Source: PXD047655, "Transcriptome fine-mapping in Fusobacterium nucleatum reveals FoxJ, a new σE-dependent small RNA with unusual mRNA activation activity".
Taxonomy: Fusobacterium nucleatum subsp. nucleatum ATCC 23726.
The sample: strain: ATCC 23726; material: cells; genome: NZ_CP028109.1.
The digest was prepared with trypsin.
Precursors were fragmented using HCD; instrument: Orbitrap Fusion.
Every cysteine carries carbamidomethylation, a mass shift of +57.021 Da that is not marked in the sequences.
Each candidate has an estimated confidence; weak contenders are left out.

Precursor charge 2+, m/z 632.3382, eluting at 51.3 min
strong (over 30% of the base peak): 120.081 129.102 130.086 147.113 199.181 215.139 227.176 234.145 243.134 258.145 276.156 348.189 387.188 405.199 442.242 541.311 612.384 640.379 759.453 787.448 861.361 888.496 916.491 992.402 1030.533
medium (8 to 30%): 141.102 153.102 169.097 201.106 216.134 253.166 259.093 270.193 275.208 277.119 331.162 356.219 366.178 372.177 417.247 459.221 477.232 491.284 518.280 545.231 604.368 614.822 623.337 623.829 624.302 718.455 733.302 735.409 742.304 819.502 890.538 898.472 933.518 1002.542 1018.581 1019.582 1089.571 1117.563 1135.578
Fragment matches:
y(1) 147.113
y(2) 234.145
y(3) 348.189
y(4) 477.232
y(5) 624.302
b(2) 270.193
b(4) 442.242
b(5) 541.311
b(6) 640.379
b(7) 787.448
b(8) 916.491
b(9) 1030.533
b(10) 1117.563
y(1)-18 129.102
y(1)-17 130.086
y(2)-18 216.134
y(3)-17 331.162
y(4)-18 459.221
b(2)-17 253.166
b(8)-18 898.472
a(6) 612.384
a(7) 759.453
a(8) 888.496
a(9) 1002.542
a(10) 1089.571
prec-18^2+ 623.337
prec-17^2+ 623.829
internal FE 277.119
immonium F 120.081
Rank 1: LRGDVVFENSK, 0.99
Calculated monoisotopic mass: 1262.6619 Da; Error: -0.0 ppm; Intensity explained: 58%; Bond coverage: 8 of 10; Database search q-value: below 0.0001; Protein: Glutamate--tRNA ligase (gltX, Q8RDZ8); Residues: 175-185; Protein's organism: Fusobacterium nucleatum; Precursor neutral mass: 1262.662 Da
Likely co-fragmented peptide: LEEATIITDKK/2 at m/z 630.86, with b(2) 243.134, y(2) 275.208, b(3) 372.177, y(4) 491.284, y(5) 604.368, y(9) 1018.581